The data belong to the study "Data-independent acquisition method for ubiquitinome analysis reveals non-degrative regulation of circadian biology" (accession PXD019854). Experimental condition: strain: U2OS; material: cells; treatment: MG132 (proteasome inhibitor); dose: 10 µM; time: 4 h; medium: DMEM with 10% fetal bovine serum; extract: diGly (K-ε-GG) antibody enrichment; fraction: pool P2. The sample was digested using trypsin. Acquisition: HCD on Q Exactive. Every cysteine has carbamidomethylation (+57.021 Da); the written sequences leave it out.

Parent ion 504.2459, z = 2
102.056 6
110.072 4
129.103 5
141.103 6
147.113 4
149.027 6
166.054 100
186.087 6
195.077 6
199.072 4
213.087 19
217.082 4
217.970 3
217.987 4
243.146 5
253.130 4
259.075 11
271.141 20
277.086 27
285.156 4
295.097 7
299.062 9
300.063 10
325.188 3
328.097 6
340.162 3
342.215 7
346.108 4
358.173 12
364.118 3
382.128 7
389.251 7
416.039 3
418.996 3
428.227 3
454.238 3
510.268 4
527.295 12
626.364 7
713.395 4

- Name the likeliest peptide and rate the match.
  VK(+114.04)GQVSEM(+15.99)
Confidence in the match: secure, 99%

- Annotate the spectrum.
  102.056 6 imm. E
110.072 4 n/a
129.103 5 n/a
141.103 6 n/a
147.113 4 n/a
149.027 6 n/a
166.054 100 y1
186.087 6 internal-GQ
195.077 6 n/a
199.072 4 internal-SE-H2O
213.087 19 n/a
217.082 4 internal-SE
217.970 3 n/a
217.987 4 n/a
243.146 5 n/a
253.130 4 n/a
259.075 11 n/a
271.141 20 n/a
277.086 27 y2-H2O
285.156 4 internal-GQV
295.097 7 y2
299.062 9 n/a
300.063 10 n/a
325.188 3 b2-NH3
328.097 6 n/a
340.162 3 n/a
342.215 7 b2
346.108 4 n/a
358.173 12 n/a
364.118 3 y3-H2O
382.128 7 y3
389.251 7 n/a
416.039 3 n/a
418.996 3 n/a
428.227 3 internal-K(+114.04)GQ
454.238 3 n/a
510.268 4 b4-NH3
527.295 12 b4
626.364 7 b5
713.395 4 b6